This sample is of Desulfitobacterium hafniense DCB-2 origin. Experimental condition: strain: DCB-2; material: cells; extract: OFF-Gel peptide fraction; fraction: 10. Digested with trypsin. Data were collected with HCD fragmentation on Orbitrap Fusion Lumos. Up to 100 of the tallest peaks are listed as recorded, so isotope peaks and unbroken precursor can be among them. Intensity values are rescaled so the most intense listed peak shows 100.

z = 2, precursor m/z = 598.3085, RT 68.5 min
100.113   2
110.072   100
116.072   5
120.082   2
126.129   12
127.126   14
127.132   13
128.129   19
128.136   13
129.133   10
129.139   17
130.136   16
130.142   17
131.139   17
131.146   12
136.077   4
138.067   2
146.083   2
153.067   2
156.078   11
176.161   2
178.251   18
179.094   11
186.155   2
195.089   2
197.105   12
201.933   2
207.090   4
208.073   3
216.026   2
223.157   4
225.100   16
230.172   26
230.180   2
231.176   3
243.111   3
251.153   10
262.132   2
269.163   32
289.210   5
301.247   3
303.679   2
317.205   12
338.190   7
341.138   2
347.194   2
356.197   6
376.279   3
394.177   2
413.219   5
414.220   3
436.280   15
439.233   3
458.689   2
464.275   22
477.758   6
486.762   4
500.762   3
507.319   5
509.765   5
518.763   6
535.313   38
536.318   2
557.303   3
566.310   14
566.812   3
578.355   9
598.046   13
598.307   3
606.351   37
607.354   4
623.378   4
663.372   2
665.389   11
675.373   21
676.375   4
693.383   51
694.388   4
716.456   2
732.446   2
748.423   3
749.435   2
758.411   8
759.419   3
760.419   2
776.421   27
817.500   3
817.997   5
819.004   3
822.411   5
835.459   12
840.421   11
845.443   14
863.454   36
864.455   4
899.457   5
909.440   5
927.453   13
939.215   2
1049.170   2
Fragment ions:
y2 +HL	269.163
y3 +S	356.197
b1 +[TMT6plex]-S	317.205
b2 +F	464.275
b3 +A	535.313
b4 +A	606.351
b5 +S	693.383
b6 +M[Oxidation]	840.421
b7 +S	927.453
y2-H2O	251.153
y3-H2O	338.190
y4-CH4SO	439.233
b5-H2O	675.373
b6-CH4SO	776.421
b6-H2O	822.411
b7-CH4SO	863.454
b7-H2O	909.440
a1	289.210
a2	436.280
a3	507.319
a4	578.355
a5	665.389
a7	899.457
precursor-CH4SO 2+	566.310
precursor 2+	598.307
int. SH-CO	197.105
int. SH-H2O	207.090
int. SH	225.100
Imm-H	110.072
Imm-F	120.082
whole tag	230.172
reporter	126.129
reporter	127.126
reporter	127.132
reporter	128.129
reporter	128.136
reporter	129.133
reporter	129.139
reporter	130.136
reporter	130.142
reporter	131.139
reporter	131.146
whole tag iso1	231.176
b3 iso1	536.318
precursor-CH4SO 2+ iso1	566.812
b4 iso1	607.354
b5-H2O iso1	676.375
b5 iso1	694.388
b7-CH4SO iso1	864.455
Match: [TMT6plex]-SFAASM[Oxidation]SHL
Confidence: 0.99
Modifications: a TMT 6/10/11-plex tag on the N-terminus and oxidation on M6
Monoisotopic mass: 1194.5906 Da
Bond coverage: 7 of 8
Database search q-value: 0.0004
Source protein: L-seryl-tRNA(Sec) selenium transferase (selA, B8FUK2)
Position in protein: 58-66
Taxon: Desulfitobacterium hafniense
Cleavage: one end was not made by the enzyme